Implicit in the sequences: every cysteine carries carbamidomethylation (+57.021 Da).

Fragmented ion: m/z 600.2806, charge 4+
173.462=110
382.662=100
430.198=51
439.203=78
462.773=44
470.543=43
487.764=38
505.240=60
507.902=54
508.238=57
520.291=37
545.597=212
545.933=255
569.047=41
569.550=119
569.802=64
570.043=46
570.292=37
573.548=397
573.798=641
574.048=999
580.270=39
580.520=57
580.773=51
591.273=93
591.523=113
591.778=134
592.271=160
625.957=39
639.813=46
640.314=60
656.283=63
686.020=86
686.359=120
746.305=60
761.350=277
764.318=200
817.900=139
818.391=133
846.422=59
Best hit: DGGRDRYSSDTTPLLN(+0.98)GSSQDR
Match probability: 55%
Neutral mass: 2397.093 Da
Labelled peaks: 505.24 (y4), 592.27 (y5), 764.32 (y7), 382.66 (y7 2+), 439.20 (y8 2+), 656.28 (b12 2+), 761.35 (b14 2+), 507.90 (b14 3+), 817.90 (b15 2+), 545.60 (b15 3+), 746.31 (y7-H2O), 430.20 (y8-H2O 2+), 508.24 (b14 3+ isotope), 545.93 (b15 3+ isotope)

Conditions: Species sampled: Mus musculus. Synaptosomes/microsomes isolated by sucrose-gradient centrifugation, cross-linked with 1 mM DSSO, reduced, alkylated, Lys-C/trypsin digested, SCX fractionated; C18 reversed-phase LC on Orbitrap with CID-MS2-MS3-ETD-MS2 acquisition. The sample: run type: fraction series; strain: C57BL/6; material: cerebellum; extract: synaptosome fraction; treatment: DSSO cross-linking; fraction: SCX fraction 17. The proteins underwent trypsin digestion. MS2 spectra: CID, acquired on LTQ Orbitrap Elite.